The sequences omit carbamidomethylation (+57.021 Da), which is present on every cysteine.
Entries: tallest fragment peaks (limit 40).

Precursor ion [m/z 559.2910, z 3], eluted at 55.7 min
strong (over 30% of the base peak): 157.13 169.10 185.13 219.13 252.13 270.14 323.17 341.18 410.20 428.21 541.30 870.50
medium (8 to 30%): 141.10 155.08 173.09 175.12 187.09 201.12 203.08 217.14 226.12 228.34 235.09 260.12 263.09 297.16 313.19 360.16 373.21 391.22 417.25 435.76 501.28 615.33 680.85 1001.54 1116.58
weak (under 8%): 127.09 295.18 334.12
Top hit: IAMMLDMPLKDIER
Conf.: 99%
Competing matches: none
Modified residues: none | Theoretical neutral mass: 1674.8507 Da | Intensity explained: 25% | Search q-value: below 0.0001 | Source protein: DNA-directed RNA polymerase subunit beta' (rpoC, Q9AAU1) | Protein's organism: Caulobacter vibrioides | Residues whose order the peaks leave open: I1-A2, L5-D6, P8-D11, I12-E13
Fragment assignments: {"a2": 157.13, "y1": 175.12, "b2": 185.13, "internal AMM": 334.12, "internal MLD": 360.16, "y3": 417.25, "y7²⁺": 435.76, "y8²⁺": 501.28, "y10²⁺": 615.33, "y11²⁺": 680.85, "y7": 870.50, "y8": 1001.54}

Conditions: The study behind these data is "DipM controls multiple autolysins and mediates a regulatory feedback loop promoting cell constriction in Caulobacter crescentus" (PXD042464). Taxon: Caulobacter vibrioides. The sample: strain: NA1000 derivative; material: cells; extract: anti-FLAG co-immunoprecipitation after formaldehyde crosslinking. Cleaved with trypsin. Fragment spectra were generated by HCD and measured on Q Exactive Plus.